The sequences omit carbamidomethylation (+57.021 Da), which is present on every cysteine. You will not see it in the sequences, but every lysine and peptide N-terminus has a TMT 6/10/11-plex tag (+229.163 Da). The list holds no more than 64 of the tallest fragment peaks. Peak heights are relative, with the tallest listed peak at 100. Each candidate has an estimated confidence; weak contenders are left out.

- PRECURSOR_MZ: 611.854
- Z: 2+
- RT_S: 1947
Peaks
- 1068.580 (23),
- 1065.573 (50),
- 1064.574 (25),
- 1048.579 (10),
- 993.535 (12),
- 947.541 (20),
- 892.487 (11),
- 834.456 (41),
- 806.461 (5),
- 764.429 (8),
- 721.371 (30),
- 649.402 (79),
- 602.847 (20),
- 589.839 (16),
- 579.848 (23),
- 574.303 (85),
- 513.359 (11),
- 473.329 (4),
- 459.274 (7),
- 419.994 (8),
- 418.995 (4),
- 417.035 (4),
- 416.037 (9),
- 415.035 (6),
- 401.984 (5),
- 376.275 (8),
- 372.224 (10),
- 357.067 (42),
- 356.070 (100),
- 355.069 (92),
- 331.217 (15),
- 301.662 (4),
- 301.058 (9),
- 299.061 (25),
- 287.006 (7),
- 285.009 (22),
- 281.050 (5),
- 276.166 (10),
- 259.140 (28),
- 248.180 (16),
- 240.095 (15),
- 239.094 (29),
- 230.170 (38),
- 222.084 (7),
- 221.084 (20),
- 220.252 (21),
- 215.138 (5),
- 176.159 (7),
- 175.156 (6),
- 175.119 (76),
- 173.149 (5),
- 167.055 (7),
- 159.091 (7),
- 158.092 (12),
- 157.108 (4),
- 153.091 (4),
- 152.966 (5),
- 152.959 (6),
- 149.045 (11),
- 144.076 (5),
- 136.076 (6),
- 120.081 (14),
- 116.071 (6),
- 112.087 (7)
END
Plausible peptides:
- TQDFLITR (confidence 99%)
Matched intensity: 43%
Cleavages seen: 7 of 7
Neutral mass: 1221.693 Da
Order not fixed by the main ion series: none
Peaks accounted for: 574.303 b3, 649.402 y5, 175.119 y1, 834.456 b5, 230.170 tag ion, 721.371 b4, 259.140 y2-NH3, 947.541 b6, 602.847 prec-H2O++, 331.217 b1, 120.081 immonium F, 158.092 y1-NH3, 892.487 y7, 276.166 y2, 1048.579 b7, 372.224 y3-NH3, 764.429 y6, 112.087 immonium R-NH3, 459.274 b2, 806.461 a5, 157.108 y1-H2O

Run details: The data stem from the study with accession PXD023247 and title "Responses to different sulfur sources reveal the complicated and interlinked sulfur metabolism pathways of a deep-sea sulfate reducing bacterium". organism=Oceanidesulfovibrio marinus. Sample details: run type: fraction series; strain: CS1; material: cells. The proteins underwent trypsin digestion. Instrument and fragmentation method: Q Exactive Plus, HCD.